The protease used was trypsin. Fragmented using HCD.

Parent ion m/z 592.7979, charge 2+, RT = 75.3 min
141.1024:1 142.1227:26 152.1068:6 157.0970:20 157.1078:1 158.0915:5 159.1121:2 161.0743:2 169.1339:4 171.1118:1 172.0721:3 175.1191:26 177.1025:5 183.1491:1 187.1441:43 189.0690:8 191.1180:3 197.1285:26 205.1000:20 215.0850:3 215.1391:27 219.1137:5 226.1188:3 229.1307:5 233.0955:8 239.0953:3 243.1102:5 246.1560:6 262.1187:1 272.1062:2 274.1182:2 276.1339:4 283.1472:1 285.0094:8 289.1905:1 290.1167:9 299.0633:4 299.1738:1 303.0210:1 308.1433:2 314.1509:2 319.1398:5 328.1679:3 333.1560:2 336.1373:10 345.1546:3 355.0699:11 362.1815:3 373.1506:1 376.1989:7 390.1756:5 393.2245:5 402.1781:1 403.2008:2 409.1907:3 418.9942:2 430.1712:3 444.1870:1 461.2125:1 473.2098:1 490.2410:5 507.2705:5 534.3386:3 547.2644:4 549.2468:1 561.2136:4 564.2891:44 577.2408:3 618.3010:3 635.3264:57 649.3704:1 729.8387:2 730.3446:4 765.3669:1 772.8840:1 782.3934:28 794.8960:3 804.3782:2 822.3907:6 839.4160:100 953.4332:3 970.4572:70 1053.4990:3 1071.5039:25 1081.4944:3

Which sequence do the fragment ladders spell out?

Neutral precursor mass: 1183.581 Da, from m/z 592.7979 at charge 2+.

The y series goes from the C-terminus, and its starting value is water plus a proton (19.018):
y1 175.1191: +156.1013 = R
y2 246.1560: +71.0369 = A
y3 393.2245: +147.0685 = F
y4 507.2705: +114.0460 = N
y5 564.2891: +57.0186 = G
y6 635.3264: +71.0373 = A
y7 782.3934: +147.0670 = F
y8 839.4160: +57.0226 = G
y9 970.4572: +131.0412 = M
y10 1071.5039: +101.0467 = T
What remains between the final y ion and the whole peptide (MH+)? 113.08 = L/I

In the b series, reading runs from the N-terminus and begins at a proton (1.007):
b2 215.1391: +214.1318 = a gap (could be L/I + T, in either order)
b4 403.2008: +188.0617 = a gap (could be G + M, or S + T, in either order)

The peptide ITMGFAGNFAR is the match, with a theoretical mass of 1183.581 Da. The mass differences alone cannot distinguish L from I.

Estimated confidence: near certain
Peak identities: y8 = 839.4160, y9 = 970.4572, y6 = 635.3264, y5 = 564.2891, a2 = 187.1441, y7 = 782.3934, b2 = 215.1391, b2-H2O = 197.1285, y1 = 175.1191, y10 = 1071.5039, TM-CO internal = 205.1000, MGF internal = 336.1373, TMG internal = 290.1167, TM internal = 233.0955, MG internal = 189.0690, y3-NH3 = 376.1989, y8-NH3 = 822.3907, y2 = 246.1560, AGN internal = 243.1102, y1-NH3 = 158.0915, FAGN internal = 390.1756, y3 = 393.2245, GNF internal = 319.1398, y2-NH3 = 229.1307, FA internal = 219.1137, y4 = 507.2705, y4-NH3 = 490.2410, y5-NH3 = 547.2644, GFA internal = 276.1339, b3-H2O = 328.1679, y9-NH3 = 953.4332, FA-CO internal = 191.1180, y10-H2O = 1053.4990, TM-H2O internal = 215.0850, y6-NH3 = 618.3010, GN internal = 172.0721, MG-CO internal = 161.0743, NFA internal = 333.1560, b4 = 403.2008, TMG-H2O internal = 272.1062, y7-NH3 = 765.3669, NF internal = 262.1187, y1-H2O = 157.1078